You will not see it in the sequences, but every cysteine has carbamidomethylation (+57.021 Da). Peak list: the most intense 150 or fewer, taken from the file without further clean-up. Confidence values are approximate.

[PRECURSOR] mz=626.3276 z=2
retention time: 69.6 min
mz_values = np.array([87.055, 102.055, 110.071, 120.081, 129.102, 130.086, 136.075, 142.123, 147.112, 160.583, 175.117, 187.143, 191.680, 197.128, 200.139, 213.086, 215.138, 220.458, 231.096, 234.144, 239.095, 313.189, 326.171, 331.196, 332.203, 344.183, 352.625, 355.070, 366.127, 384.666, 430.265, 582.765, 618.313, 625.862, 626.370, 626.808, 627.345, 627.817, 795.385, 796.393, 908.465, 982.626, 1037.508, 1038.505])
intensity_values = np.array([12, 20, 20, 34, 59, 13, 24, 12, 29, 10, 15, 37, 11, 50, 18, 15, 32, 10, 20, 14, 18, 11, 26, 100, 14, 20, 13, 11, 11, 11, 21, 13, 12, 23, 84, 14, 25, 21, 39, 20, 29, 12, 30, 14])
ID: LTELSYDVPSK (very strong, 99%)
Modified residues: none | Error: +1.0 ppm | Matched intensity: 61% | Backbone bonds with an ion: 7 of 10 | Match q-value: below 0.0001 | Source protein: Lipid kinase (BATR1942_00895, A0ABM5LTP7) | Position in protein: 142-152 | Neutral mass: 1250.641 Da
Annotated peaks:
m/z 102.06: E immonium
m/z 129.10: y1-H2O+
m/z 130.09: y1-NH3+
m/z 136.08: Y immonium
m/z 147.11: y1+
m/z 187.14: a2+
m/z 197.13: b2-H2O+
m/z 213.09: int TE-H2O
m/z 215.14: b2+
m/z 231.10: int TE
m/z 234.14: y2+
m/z 313.19: y3-H2O+
m/z 326.17: b3-H2O+
m/z 331.20: y3+
m/z 344.18: b3+
m/z 366.13: int SYD
m/z 430.27: y4+
m/z 795.39: y7+
m/z 796.39: y7+ isotope
m/z 908.47: y8+
m/z 1037.51: y9+
m/z 1038.51: y9+ isotope

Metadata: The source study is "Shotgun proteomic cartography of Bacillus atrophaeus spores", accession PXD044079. Sample origin: Bacillus atrophaeus ATCC 9372. Sample conditions: strain: ATCC 9372; material: spores; extract: SDS-PAGE single band, trypsin digest. Peptides were generated by digestion with trypsin. What were the spectra measured on? Q Exactive HF.